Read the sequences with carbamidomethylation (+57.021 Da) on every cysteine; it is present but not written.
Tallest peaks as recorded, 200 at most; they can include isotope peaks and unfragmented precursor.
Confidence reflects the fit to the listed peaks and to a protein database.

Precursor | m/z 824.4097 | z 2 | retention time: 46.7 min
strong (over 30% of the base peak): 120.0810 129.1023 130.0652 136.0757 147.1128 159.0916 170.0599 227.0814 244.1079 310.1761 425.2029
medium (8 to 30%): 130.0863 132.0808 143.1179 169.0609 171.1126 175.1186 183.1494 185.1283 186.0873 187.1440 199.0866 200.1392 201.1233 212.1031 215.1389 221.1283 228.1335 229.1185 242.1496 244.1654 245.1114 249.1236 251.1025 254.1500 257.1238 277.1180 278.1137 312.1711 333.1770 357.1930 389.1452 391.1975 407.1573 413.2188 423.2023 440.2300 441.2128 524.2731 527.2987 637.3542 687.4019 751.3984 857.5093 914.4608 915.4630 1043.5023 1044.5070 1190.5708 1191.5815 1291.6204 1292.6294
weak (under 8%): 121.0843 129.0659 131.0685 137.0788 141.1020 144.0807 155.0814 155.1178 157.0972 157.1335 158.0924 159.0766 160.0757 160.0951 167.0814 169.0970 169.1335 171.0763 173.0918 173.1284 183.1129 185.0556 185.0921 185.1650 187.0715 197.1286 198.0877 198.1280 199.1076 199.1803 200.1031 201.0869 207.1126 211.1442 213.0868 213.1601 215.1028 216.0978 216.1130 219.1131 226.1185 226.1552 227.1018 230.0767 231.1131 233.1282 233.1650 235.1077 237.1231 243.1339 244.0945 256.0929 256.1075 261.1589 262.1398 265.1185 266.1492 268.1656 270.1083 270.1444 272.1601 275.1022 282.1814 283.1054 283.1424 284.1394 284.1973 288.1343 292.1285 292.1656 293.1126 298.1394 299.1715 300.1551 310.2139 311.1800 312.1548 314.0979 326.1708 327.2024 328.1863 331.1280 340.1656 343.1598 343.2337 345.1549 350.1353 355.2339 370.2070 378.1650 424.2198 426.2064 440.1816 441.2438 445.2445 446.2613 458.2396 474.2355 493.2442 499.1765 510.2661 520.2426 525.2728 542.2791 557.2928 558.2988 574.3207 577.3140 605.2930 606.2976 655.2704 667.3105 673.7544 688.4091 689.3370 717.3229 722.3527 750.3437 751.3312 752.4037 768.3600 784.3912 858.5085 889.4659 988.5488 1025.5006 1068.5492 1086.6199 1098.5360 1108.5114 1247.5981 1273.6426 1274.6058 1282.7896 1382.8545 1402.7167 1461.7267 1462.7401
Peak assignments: 147.11 [y1] | 310.18 [y2] | 425.20 [y3] | 524.27 [y4] | 637.35 [y5] | 751.40 [y6] | 1190.57 [y9] | 1291.62 [y10] | 1461.73 [y12] | 244.11 [b2] | 357.19 [b3] | 458.24 [b4] | 750.34 [b6] | 129.10 [y1-H2O] | 130.09 [y1-NH3] | 292.17 [y2-H2O] | 440.23 [b4-H2O] | 216.11 [a2] | 722.35 [a6] | 143.12 [GL-CO internal] | 171.11 [GL internal] | 185.17 [LV-CO internal] | 187.14 [LT-CO internal] | 197.13 [LT-H2O internal] | 200.14 [NL-CO internal] | 213.16 [LV internal] | 215.10 [VD internal] | 215.14 [LT internal] | 228.13 [NL internal] | 237.12 [TY-CO internal] | 249.12 [EF-CO internal] | 254.15 [GLT-H2O internal] | 265.12 [TY internal] | 272.16 [GLT internal] | 275.10 [YE-H2O internal] | 277.12 [EF internal] | 293.11 [YE internal] | 327.20 [NLV internal] | 328.19 [LVD internal] | 378.17 [VDY internal] | 440.18 [YEF internal] | 120.08 [imm F] | 136.08 [imm Y] | 159.09 [imm W] | 121.08 [imm F iso1] | 137.08 [imm Y iso1] | 160.10 [imm W iso1] | 245.11 [b2 iso1] | 311.18 [y2 iso1] | 426.21 [y3 iso1] | 525.27 [y4 iso1] | 752.40 [y6 iso1] | 1191.58 [y9 iso1] | 1292.63 [y10 iso1] | 1462.74 [y12 iso1]
Assignment: WGLTYEFNLVDYK (99%)
Modified residues: none
Share of listed intensity explained: 49%
Bonds covered: 11 of 12
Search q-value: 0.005
Stretches of unproven order: Y5-E6

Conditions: The proteins had been digested by trypsin. Note that the data were acquired on Q Exactive with HCD fragmentation.